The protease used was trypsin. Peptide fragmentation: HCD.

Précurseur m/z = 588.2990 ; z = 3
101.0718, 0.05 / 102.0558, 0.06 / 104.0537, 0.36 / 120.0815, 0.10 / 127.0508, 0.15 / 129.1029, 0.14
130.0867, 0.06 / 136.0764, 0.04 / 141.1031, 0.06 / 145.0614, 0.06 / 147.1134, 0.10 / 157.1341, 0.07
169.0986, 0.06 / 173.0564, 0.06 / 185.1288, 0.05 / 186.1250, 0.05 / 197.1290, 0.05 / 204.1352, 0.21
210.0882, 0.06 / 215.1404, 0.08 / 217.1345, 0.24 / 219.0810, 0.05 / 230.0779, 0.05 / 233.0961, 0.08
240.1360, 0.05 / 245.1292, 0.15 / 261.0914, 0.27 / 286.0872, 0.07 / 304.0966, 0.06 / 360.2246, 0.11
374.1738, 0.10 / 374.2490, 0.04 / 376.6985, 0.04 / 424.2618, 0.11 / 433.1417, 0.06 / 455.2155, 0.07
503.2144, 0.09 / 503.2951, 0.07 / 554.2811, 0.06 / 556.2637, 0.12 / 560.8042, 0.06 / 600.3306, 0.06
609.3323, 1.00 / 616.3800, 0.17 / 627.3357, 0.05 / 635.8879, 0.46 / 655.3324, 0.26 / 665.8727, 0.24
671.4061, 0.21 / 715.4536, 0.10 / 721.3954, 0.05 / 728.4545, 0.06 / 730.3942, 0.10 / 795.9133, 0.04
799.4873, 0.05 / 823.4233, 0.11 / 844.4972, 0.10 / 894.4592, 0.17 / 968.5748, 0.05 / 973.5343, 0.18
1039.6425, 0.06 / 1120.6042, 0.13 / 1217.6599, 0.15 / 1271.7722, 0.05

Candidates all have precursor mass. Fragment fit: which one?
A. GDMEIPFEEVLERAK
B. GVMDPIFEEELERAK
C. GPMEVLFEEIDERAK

Option A. Looking at matched b and y ions, we get 17 for A, 4 for B and 3 for C.

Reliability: high, 99%
Fragment annotation: y10++ (609.3323), Imm-M (104.0537), internal ME (261.0914), y11++ (665.8727), internal PF-CO (217.1345), y8 (973.5343), y5 (616.3800), y10 (1217.6599), internal PF (245.1292), y1-H2O (129.1029), y9 (1120.6042), y6 (715.4536), y7 (844.4972), y12++ (730.3942), y1 (147.1134), Imm-F (120.0815), internal MEI (374.1738), internal PFEE (503.2144), internal ME-CO (233.0961), y4 (503.2951), b3-H2O (286.0872), b2 (173.0564), y10-H2O++ (600.3306), b4 (433.1417), y1-NH3 (130.0867), Imm-E (102.0558), a2 (145.0614), b3 (304.0966), y9++ (560.8042), y12-H2O++ (721.3954), y13++ (795.9133), y3 (374.2490)